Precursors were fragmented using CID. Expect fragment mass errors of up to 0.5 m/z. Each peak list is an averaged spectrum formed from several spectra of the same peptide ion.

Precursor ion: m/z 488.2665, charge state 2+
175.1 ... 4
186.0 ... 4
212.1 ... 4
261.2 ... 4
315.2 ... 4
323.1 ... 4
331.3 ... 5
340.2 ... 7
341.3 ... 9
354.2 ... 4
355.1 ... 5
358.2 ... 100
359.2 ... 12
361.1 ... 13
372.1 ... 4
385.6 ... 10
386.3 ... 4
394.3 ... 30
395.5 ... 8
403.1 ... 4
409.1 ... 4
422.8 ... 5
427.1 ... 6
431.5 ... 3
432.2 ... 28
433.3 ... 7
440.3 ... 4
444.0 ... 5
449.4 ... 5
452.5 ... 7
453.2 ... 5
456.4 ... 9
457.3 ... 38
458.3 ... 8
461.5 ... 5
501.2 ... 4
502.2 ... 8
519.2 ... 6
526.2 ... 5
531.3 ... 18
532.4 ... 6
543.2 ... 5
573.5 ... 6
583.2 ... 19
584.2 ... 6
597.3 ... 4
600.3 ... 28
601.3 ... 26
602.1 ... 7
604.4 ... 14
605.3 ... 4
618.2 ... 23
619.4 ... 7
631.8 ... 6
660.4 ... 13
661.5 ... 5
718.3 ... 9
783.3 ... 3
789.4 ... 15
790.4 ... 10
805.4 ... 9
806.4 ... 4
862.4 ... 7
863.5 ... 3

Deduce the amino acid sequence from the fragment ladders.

The 2+ precursor ion, m/z 488.2665, has neutral mass 974.518 Da.

With water plus a proton (19.018) as the starting point, the y ladder from the C-terminus reads:
y2 261.2: +242.2 = perhaps E + L/I, or K/Q + N (order unknown)
y3 358.2: +97.0 = P
y4 457.3: +99.1 = V
y5 604.4: +147.1 = F
y6 718.3: +113.9 = N
y7 805.4: +87.1 = S
y8 862.4: +57.0 = G
Subtracting the last y ion from MH+: 113.1 = L/I

b series, N-terminal residue first, counted from a proton (1.007):
b(n) 372.1: +371.1 = a gap, left open
b(n) 519.2: +147.1 = F
b(n) 618.2: +99.0 = V
Last b -> MH+ - H2O (whole peptide): 339.3 = a gap, left open

From these steps alone: LGSNFVP[242.2 Da]. Each L may be isoleucine.

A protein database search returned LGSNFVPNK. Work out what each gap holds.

NK weighs 242.138, for the gap of 242.2.
Whole peptide: calculated 974.519 Da, measured 974.518.

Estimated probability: 99%
Peak identities: 261.2 y2+, 340.2 y3-H2O+, 341.3 y3-NH3+, 354.2 b4-H2O+, 355.1 b4-NH3+, 358.2 y3+, 359.2 y3+ M+1, 372.1 b4+, 394.3 y7-H2O++, 432.2 y8++, 440.3 y4-NH3+, 457.3 y4+, 458.3 y4+ M+1, 501.2 b5-H2O+, 502.2 b5-NH3+, 519.2 b5+, 600.3 b6-H2O+, 604.4 y5+, 605.3 y5+ M+1, 618.2 b6+, 718.3 y6+, 805.4 y7+, 806.4 y7+ M+1, 862.4 y8+, 863.5 y8+ M+1